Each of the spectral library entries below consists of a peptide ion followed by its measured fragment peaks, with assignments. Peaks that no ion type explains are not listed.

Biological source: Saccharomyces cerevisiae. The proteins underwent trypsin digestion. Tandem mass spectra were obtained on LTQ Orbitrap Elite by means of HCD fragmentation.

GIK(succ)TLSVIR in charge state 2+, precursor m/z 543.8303
<pre>
143.118   34.1 [a2]
171.113   10.8 [b2]
175.118   3.1 [y1]
201.124   3.0 [int. LS]
288.203   6.9 [y2]
302.170   3.0 [int. TLS]
312.157   3.1 [int. K(succ)T-H2O]
330.168   4.1 [int. K(succ)T]
387.271   6.1 [y3]
399.225   30.9 [b3]
449.774   8.9 [y7-H2O 2+]
458.777   56.2 [y7 2+]
474.303   24.2 [y4]
482.264   3.1 [b4-H2O]
534.827   12.4 [precursor-H2O 2+]
587.392   25.3 [y5]
688.437   100.0 [y6]
916.548   68.9 [y7]
</pre>
Confidence: secure, 99%

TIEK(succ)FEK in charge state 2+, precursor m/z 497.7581
<pre>
129.103   1.7 [y1-H2O]
147.113   2.3 [y1]
187.144   63.5 [a2]
197.129   1.3 [b2-H2O]
215.139   19.6 [b2]
276.156   2.3 [y2]
340.151   2.6 [int. EK(succ)-H2O]
344.182   1.3 [b3]
358.161   1.9 [int. EK(succ)]
423.224   6.6 [y3]
447.235   6.6 [y6 2+]
488.752   2.0 [precursor-H2O 2+]
505.230   2.3 [int. EK(succ)F]
572.292   1.2 [b4]
634.275   2.1 [int. EK(succ)FE]
651.336   11.7 [y4]
762.370   9.4 [y5-H2O]
780.378   100.0 [y5]
893.461   9.5 [y6]
</pre>
Confidence: secure, 99%

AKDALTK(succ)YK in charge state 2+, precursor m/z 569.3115
<pre>
129.102   45.5 [y1-H2O]
200.140   33.8 [b2]
533.794   25.1 [y8 2+]
639.336   35.1 [y4]
752.424   25.2 [y5]
823.468   23.6 [y6]
938.483   100.0 [y7]
991.518   11.2 [b8]
</pre>
Confidence: probable, 95%